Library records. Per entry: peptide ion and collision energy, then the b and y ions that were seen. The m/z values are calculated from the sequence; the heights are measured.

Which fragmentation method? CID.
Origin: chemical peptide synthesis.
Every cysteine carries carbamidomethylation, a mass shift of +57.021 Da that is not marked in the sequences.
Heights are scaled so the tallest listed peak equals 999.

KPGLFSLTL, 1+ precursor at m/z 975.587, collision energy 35
396.261	50	b4
433.266	20	y4
543.329	210	b5
580.334	50	y5
630.361	170	b6
693.418	80	y6
743.445	999	b7
750.440	50	y7
844.493	709	b8
847.492	320	y8

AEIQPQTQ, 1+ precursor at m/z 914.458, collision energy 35
376.183	10	y3
442.230	30	b4
473.235	999	y4
539.282	10	b5
601.294	70	y5
667.341	100	b6
714.378	70	y6
768.389	290	b7

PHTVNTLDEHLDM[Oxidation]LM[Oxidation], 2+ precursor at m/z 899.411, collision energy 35
279.137	50	y2
336.167	40	b3
426.173	90	y3
435.235	40	b4
439.722	10	b8²⁺
541.200	90	y4
549.278	60	b5
572.773	30	b10²⁺
629.315	50	b11²⁺
650.326	40	b6
654.284	100	y5
682.297	20	y11²⁺
686.828	110	b12²⁺
731.831	20	y12²⁺
760.346	440	b13²⁺
763.410	150	b7
782.355	30	y13²⁺
791.343	250	y6
816.888	999	b14²⁺
850.885	110	y14²⁺
878.437	529	b8
920.385	300	y7
1007.479	210	b9
1035.412	270	y8
1144.538	200	b10
1148.496	110	y9
1249.544	130	y10
1257.622	300	b11
1363.587	200	y11
1372.649	270	b12
1462.655	90	y12
1519.685	60	b13
1563.703	280	y13
1632.769	20	b14

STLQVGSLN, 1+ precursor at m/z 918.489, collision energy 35
390.198	22	y4
430.230	33	b4
489.267	282	y5
529.298	239	b5
586.320	87	b6
617.325	163	y6
673.352	195	b7
730.409	109	y7
786.436	999	b8

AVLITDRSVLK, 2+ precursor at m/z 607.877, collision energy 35
260.197	140	y2
284.197	310	b3
359.265	20	y3
385.232	30	b7²⁺
397.281	70	b4
409.740	40	y7²⁺
428.748	20	b8²⁺
446.297	50	y4
466.282	290	y8²⁺
498.329	40	b5
522.824	999	y9²⁺
572.358	90	y10²⁺
602.398	529	y5
717.425	200	y6
769.457	70	b7
818.473	729	y7
856.489	90	b8
931.557	360	y8
955.557	659	b9
1044.641	240	y9
1068.641	709	b10

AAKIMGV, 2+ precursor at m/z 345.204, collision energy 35
118.086	60	y1
143.081	280	b2
175.108	230	y2
271.176	20	b3
286.665	10	b6²⁺
306.148	80	y3
309.686	10	y6²⁺
384.261	80	b4
419.232	50	y4
515.301	380	b5
547.327	999	y5
572.323	220	b6
618.364	120	y6

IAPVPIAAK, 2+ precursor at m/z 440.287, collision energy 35
185.128	70	b2
348.226	999	y7²⁺
499.324	20	y5
695.445	250	y7

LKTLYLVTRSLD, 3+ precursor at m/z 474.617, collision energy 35
242.186	30	b2
247.129	30	y2
296.158	110	y5²⁺
310.194	20	b5²⁺
334.161	30	y3
343.234	80	b3
345.693	340	y6²⁺
366.736	210	b6²⁺
402.235	320	y7²⁺
416.271	549	b7²⁺
456.318	430	b4
466.794	50	b8²⁺
483.766	20	y8²⁺
490.262	110	y4
540.308	10	y9²⁺
544.845	50	b9²⁺
588.361	110	b10²⁺
590.832	40	y10²⁺
591.310	629	y5
619.381	110	b5
644.903	999	b11²⁺
654.880	10	y11²⁺
690.378	240	y6
732.465	210	b6
803.462	10	y7
831.534	40	b7

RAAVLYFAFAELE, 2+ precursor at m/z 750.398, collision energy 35
261.145	80	y2
390.187	30	y3
398.251	40	b4
446.756	30	b8²⁺
461.224	80	y4
511.335	80	b5
520.290	90	b9²⁺
555.808	170	b10²⁺
608.293	90	y5
620.330	999	b11²⁺
674.398	140	b6
676.872	699	b12²⁺
679.330	120	y6
821.467	140	b7
826.398	100	y7
892.504	170	b8
989.461	60	y8
1039.572	200	b9
1102.546	40	y9
1110.609	170	b10
1239.652	370	b11
1352.736	30	b12